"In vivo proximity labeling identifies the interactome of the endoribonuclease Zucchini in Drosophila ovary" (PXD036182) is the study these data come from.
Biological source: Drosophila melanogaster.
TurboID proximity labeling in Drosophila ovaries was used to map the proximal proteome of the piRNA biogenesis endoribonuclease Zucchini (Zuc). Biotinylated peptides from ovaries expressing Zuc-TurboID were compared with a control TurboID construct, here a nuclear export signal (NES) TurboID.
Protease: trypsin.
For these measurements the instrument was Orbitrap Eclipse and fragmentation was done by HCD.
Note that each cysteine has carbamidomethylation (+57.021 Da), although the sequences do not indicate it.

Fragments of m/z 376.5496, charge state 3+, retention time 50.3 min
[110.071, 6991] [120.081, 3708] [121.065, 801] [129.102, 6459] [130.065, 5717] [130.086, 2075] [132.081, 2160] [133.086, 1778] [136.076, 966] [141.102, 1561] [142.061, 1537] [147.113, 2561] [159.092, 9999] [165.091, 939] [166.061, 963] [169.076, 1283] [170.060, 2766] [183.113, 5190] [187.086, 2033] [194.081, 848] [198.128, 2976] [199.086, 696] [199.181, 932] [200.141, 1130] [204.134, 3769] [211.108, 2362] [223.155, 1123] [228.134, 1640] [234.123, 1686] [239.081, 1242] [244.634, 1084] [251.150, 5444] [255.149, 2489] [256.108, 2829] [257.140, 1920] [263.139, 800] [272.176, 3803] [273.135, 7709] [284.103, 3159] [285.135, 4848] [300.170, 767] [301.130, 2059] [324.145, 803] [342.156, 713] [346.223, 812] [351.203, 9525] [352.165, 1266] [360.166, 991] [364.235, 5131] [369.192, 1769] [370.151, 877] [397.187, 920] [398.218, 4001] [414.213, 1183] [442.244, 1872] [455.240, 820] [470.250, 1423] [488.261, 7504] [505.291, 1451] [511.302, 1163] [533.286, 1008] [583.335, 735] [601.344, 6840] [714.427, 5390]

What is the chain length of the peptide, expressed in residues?
9 residues.

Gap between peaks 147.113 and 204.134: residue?
The spacing of 57.021 matches glycine (G), whose residue mass is 57.021.

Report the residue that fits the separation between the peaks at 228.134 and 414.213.
The observed gap, 186.079, agrees with the residue mass of tryptophan (W), 186.079.

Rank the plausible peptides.
LNWILHFGK
Probability correct: 99%
Close rivals: none

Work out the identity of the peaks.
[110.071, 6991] [imm. H] [120.081, 3708] [imm. F] [121.065, 801] [unassigned] [129.102, 6459] [y1-H2O] [130.065, 5717] [unassigned] [130.086, 2075] [y1-NH3] [132.081, 2160] [unassigned] [133.086, 1778] [unassigned] [136.076, 966] [unassigned] [141.102, 1561] [unassigned] [142.061, 1537] [unassigned] [147.113, 2561] [y1] [159.092, 9999] [imm. W] [165.091, 939] [unassigned] [166.061, 963] [unassigned] [169.076, 1283] [unassigned] [170.060, 2766] [unassigned] [183.113, 5190] [unassigned] [187.086, 2033] [unassigned] [194.081, 848] [unassigned] [198.128, 2976] [unassigned] [199.086, 696] [unassigned] [199.181, 932] [unassigned] [200.141, 1130] [a2] [204.134, 3769] [y2] [211.108, 2362] [b2-NH3] [223.155, 1123] [internal-LH-CO] [228.134, 1640] [b2] [234.123, 1686] [unassigned] [239.081, 1242] [unassigned] [244.634, 1084] [y4 2+] [251.150, 5444] [internal-LH] [255.149, 2489] [unassigned] [256.108, 2829] [unassigned] [257.140, 1920] [internal-HF-CO] [263.139, 800] [unassigned] [272.176, 3803] [internal-WI-CO] [273.135, 7709] [internal-NW-CO] [284.103, 3159] [unassigned] [285.135, 4848] [internal-HF] [300.170, 767] [internal-WI] [301.130, 2059] [internal-NW] [324.145, 803] [unassigned] [342.156, 713] [internal-HFG] [346.223, 812] [unassigned] [351.203, 9525] [y3] [352.165, 1266] [unassigned] [360.166, 991] [unassigned] [364.235, 5131] [internal-ILH] [369.192, 1769] [unassigned] [370.151, 877] [unassigned] [397.187, 920] [b3-NH3] [398.218, 4001] [internal-LHF] [414.213, 1183] [b3] [442.244, 1872] [y7-NH3 2+] [455.240, 820] [internal-LHFG] [470.250, 1423] [y4-H2O] [488.261, 7504] [y4] [505.291, 1451] [unassigned] [511.302, 1163] [internal-ILHF] [533.286, 1008] [unassigned] [583.335, 735] [unassigned] [601.344, 6840] [y5] [714.427, 5390] [y6]

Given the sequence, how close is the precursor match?
Compared with the calculated m/z (376.5502), the error amounts to -1.6 ppm.

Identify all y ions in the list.
y1, y2, y3, y4, y5 and y6.